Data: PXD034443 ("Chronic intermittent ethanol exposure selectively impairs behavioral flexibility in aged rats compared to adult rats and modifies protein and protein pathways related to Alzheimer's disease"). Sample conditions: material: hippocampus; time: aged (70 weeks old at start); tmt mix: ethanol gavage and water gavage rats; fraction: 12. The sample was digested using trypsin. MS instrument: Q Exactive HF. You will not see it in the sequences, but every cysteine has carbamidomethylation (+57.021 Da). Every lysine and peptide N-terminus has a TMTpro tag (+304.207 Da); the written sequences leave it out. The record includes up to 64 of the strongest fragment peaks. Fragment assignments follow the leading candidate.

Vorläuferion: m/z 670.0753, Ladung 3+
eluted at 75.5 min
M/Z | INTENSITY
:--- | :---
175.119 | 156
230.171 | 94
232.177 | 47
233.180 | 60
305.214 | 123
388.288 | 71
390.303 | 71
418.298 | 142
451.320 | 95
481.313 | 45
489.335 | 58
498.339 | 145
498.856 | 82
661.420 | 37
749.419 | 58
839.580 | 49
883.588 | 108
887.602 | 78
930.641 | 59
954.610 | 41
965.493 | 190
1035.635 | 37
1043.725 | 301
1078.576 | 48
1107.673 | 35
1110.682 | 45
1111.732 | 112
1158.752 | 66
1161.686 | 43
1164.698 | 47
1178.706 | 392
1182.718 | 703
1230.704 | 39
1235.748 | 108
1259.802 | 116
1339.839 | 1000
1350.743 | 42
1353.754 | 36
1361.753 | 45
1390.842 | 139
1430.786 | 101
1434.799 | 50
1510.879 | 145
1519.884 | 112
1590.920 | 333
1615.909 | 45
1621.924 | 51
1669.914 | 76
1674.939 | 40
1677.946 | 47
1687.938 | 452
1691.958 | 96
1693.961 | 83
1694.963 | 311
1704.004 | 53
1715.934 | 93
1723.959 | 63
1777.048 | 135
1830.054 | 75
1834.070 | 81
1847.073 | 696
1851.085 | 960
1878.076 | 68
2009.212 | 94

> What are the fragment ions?
y1 +R at 175.119, y4 +PIL at 498.339, y5 +K at 930.641, y6 +I at 1043.725, y7 +D at 1158.752, y8 +T at 1259.802, y9 +M at 1390.842, y10 +E at 1519.884, y11 +A at 1590.920, b1 +I at 418.298, b2 +A at 489.335, b4 +EM at 749.419, b6 +TD at 965.493, b7 +I at 1078.576, b8 +K at 1510.879, y4-NH3 at 481.313, b10-NH3 at 1704.004, a1 at 390.303, internal DIK at 661.420, intact tag at 305.214

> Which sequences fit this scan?
  IAEMTDIKPILR (prob. 0.99)

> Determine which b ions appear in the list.
b1, b2, b4, b6, b7 and b8.